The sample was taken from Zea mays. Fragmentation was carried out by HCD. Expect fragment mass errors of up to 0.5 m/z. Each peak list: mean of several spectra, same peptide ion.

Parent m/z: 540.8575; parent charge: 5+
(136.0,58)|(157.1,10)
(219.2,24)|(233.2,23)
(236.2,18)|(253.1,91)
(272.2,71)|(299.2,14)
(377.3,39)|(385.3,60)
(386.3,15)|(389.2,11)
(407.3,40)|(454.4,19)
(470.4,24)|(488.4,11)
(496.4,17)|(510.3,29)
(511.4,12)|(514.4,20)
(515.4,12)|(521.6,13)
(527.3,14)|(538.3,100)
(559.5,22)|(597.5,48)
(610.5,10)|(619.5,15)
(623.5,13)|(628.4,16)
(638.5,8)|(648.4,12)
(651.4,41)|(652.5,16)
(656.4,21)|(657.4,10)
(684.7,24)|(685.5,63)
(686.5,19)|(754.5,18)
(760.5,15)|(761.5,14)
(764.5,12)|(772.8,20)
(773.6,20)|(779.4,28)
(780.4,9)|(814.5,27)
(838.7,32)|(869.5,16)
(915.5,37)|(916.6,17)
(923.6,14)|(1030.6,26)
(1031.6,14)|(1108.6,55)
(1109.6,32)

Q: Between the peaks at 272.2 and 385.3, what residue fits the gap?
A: Difference 113.1, in line with leucine or isoleucine (L/I) (residue mass 113.1).

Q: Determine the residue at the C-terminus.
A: The residue is arginine (R).

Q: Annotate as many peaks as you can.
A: {"272.2": "y(2)", "385.3": "y(3)", "514.4": "y(4)", "628.4": "y(5)", "685.5": "y(6)", "814.5": "y(7)", "915.5": "y(8)", "1030.6": "y(9)", "838.7": "y(16)²⁺", "559.5": "y(16)³⁺", "253.1": "b(2)", "407.3": "b(4)", "538.3": "b(5)", "651.4": "b(6)", "779.4": "b(7)", "496.4": "y(4)-H2O", "610.5": "y(5)-H2O", "389.2": "b(4)-H2O", "510.3": "a(5)", "386.3": "y(3) isotope", "652.5": "b(6) isotope", "686.5": "y(6) isotope", "780.4": "b(7) isotope", "916.6": "y(8) isotope", "1031.6": "y(9) isotope"}

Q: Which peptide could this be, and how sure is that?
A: DHPGMIQVFLGHSGGHDTEGNELPR
Reliability: 0.99